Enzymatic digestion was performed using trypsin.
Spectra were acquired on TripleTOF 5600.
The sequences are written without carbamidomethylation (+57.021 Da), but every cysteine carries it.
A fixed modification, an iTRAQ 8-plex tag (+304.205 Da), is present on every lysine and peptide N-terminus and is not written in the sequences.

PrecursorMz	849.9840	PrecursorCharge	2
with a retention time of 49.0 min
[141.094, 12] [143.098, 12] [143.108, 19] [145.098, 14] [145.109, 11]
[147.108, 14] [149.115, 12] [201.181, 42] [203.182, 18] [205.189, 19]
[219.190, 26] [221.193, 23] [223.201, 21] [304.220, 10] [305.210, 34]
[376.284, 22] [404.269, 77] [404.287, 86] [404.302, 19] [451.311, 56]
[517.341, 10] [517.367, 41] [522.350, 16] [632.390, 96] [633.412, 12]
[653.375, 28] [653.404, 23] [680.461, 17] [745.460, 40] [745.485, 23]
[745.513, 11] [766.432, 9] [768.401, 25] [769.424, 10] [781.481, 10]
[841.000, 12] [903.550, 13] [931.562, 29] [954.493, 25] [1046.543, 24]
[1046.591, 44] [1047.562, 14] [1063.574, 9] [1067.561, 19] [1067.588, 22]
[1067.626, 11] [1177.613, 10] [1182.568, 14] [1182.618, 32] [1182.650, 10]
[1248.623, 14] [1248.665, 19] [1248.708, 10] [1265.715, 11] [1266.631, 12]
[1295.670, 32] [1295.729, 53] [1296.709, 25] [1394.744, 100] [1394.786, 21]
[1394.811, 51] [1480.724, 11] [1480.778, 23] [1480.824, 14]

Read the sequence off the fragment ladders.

Charge 2+ and m/z 849.9840 put the neutral mass of the precursor at 1697.953 Da.

y ladder as read from the C-terminus, with water plus a proton (19.018) as the base:
y1 451.311: +432.293 = K(+304.21)
y2 522.350: +71.039 = A
y3 653.404: +131.054 = M
y5 954.493: +301.089 = tentatively D + W, order unknown
y6 1067.588: +113.095 = L/I
y7 1182.618: +115.030 = D
Intact peptide (MH+) less the final y ion: 516.34 = tentatively L/I + V, after taking off the terminal +304.21, order unknown

b ladder as read from the N-terminus, with a proton (1.007) as the base:
b1 404.287: +403.280 = V with the terminal +304.21
b2 517.367: +113.080 = L/I
b3 632.390: +115.023 = D
b4 745.485: +113.095 = L/I
b5 931.562: +186.077 = W
b6 1046.591: +115.029 = D
b7 1177.613: +131.022 = M
b8 1248.665: +71.052 = A
Gap between the last b ion and the whole peptide (MH+, less water): 432.29 = K(+304.21)

The sequence assigned to this spectrum is VIDLWDMAK, and its computed mass is 1697.964 Da. The ladders do not distinguish L from I.

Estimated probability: 0.99
Fragment ions: a1 at 376.284; b1 at 404.287; y1 at 451.311; b2 at 517.367; y2 at 522.350; b3 at 632.390; y3 at 653.404; b4 at 745.485; p-H2O^2 at 841.000; b5 at 931.562; y5 at 954.493; b6 at 1046.591; y6 at 1067.588; b7 at 1177.613; y7 at 1182.618; b8 at 1248.665